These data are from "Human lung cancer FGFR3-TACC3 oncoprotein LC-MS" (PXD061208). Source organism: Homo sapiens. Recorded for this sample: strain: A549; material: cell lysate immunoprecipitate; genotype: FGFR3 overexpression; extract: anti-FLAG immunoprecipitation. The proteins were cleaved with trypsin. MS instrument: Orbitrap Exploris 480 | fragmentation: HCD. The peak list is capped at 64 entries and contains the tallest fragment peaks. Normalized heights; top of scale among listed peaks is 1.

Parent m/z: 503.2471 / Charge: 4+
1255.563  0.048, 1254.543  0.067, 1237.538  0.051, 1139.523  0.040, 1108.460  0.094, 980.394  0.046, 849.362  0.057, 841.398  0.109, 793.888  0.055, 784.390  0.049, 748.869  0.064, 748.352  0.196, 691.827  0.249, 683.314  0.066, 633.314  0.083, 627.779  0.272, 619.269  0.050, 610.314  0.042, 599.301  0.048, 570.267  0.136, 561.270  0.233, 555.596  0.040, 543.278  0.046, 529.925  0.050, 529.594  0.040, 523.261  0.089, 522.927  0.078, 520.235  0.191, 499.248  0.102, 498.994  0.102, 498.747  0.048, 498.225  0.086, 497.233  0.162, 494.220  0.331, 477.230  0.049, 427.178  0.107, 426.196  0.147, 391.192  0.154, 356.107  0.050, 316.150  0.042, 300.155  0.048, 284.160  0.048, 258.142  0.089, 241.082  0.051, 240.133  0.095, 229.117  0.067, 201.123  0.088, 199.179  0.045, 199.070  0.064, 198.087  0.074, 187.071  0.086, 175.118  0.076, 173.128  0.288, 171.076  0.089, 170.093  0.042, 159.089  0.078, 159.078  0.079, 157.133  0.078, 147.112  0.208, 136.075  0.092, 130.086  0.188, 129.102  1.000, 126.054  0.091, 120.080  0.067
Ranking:
1. QSIDALKDWFRDEMQK [99%]
Mods: none
Calculated mass: 2008.9677 Da
Precursor error: -4.2 ppm
Bonds covered: 8 of 15
Source protein: Eukaryotic translation initiation factor 5B (EIF5B, O60841)
Protein positions: 1189-1204
Protein's organism: Homo sapiens
Peak identities: 120.08 (Imm-F); 129.10 (y1-H2O); 130.09 (y1-NH3); 147.11 (y1); 173.13 (internal SI-CO); 187.07 (internal DA); 198.09 (b2-H2O); 199.07 (b2-NH3); 201.12 (internal SI); 229.12 (internal ID); 258.14 (y2-NH3); 300.16 (internal IDA); 316.15 (internal SID); 426.20 (b4-H2O); 427.18 (b4-NH3); 477.23 (y7²⁺); 497.23 (b5-H2O); 498.75 (precursor-H2O⁴⁺); 498.99 (precursor-NH3⁴⁺); 499.25 (y11³⁺); 522.93 (y12³⁺); 523.26 (y12³⁺ isotope); 561.27 (y13³⁺); 570.27 (y8²⁺); 610.31 (b6-H2O); 619.27 (y9-NH3²⁺); 627.78 (y9²⁺); 683.31 (y10-NH3²⁺); 691.83 (y10²⁺); 793.89 (b13-H2O²⁺); 841.40 (y13²⁺); 1139.52 (y8); 1237.54 (y9-NH3); 1254.54 (y9)